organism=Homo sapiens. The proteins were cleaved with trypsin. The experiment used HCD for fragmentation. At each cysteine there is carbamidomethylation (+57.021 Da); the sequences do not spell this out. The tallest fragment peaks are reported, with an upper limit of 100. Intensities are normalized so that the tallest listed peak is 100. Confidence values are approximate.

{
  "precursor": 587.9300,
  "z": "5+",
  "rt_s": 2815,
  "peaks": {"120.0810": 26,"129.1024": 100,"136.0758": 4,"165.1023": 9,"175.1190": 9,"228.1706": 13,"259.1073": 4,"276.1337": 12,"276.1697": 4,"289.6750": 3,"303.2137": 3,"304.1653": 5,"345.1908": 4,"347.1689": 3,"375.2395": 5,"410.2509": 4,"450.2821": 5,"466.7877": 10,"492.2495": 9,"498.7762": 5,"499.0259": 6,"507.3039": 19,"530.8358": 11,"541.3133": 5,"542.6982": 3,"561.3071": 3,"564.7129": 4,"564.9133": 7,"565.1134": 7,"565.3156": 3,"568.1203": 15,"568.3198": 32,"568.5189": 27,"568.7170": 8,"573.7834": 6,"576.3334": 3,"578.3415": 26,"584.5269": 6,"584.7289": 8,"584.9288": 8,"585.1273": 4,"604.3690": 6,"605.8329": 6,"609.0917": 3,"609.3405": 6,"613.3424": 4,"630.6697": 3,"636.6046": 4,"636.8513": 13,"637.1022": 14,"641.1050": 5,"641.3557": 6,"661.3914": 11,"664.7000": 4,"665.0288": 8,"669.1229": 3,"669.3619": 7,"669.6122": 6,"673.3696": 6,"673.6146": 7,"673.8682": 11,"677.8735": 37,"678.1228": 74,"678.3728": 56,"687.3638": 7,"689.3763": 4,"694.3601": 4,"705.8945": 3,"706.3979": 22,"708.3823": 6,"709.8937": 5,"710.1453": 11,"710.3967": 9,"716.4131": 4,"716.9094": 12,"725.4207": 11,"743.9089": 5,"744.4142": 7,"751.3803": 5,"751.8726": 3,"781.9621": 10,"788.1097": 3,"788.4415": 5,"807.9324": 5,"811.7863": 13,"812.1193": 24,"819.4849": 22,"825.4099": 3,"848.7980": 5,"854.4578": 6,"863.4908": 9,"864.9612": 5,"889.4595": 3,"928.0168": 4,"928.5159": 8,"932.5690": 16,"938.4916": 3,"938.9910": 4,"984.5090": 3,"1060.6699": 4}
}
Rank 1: VKFQAKLEHEYIQNFKILQAGFKR
Certainty: 99%
Modifications: none | Elemental formula: C138H215N37O34 | Calculated mass: 2934.6232 Da | Precursor mass error: -3.3 ppm | Share of listed intensity explained: 49% | Backbone bonds with an ion: 21 of 23 | Protein's organism: Homo sapiens | Residues whose order the peaks leave open: K6-E8
Matched peaks: 568.3198: y23^5+ iso1 | 568.5189: y23^5+ iso2 | 120.0810: Imm-F | 578.3415: y5 | 812.1193: y20^3+ iso1 | 819.4849: y7 | 706.3979: y6 | 507.3039: y4 | 932.5690: y8 | 568.1203: y23^5+ | 228.1706: b2 | 811.7863: y20^3+ | 716.9094: y12-NH3^2+ | 276.1337: int. AGF | 725.4207: y12^2+ | 661.3914: y11^2+ | 530.8358: y9^2+ | 781.9621: y13^2+ | 466.7877: y8^2+ | 175.1190: y1 | 863.4908: y14^2+ | 568.7170: y23^5+ iso3 | 928.5159: y15^2+ iso1 | 584.9288: precursor-NH3^5+ iso2 | 584.7289: precursor-NH3^5+ iso1 | 665.0288: y16^3+ iso1 | 687.3638: b11^2+ | 744.4142: b12^2+ iso1 | 604.3690: y10^2+ | 584.5269: precursor-NH3^5+ | 605.8329: b10^2+ | 743.9089: b12^2+ | 788.4415: y19^3+ iso1 | 375.2395: b3 | 807.9324: b13^2+ | 450.2821: y3 | 864.9612: b14^2+ | 541.3133: b9^2+ | 928.0168: y15^2+ | 938.9910: b15^2+ iso1 | 664.7000: y16^3+ | 345.1908: y6-NH3^2+ | 136.0758: Imm-Y | 1060.6699: y9 | 689.3763: y6-NH3 | 585.1273: precursor-NH3^5+ iso3 | 303.2137: y2 | 289.6750: y5^2+ | 938.4916: b15^2+ | 347.1689: int. FQA | 788.1097: y19^3+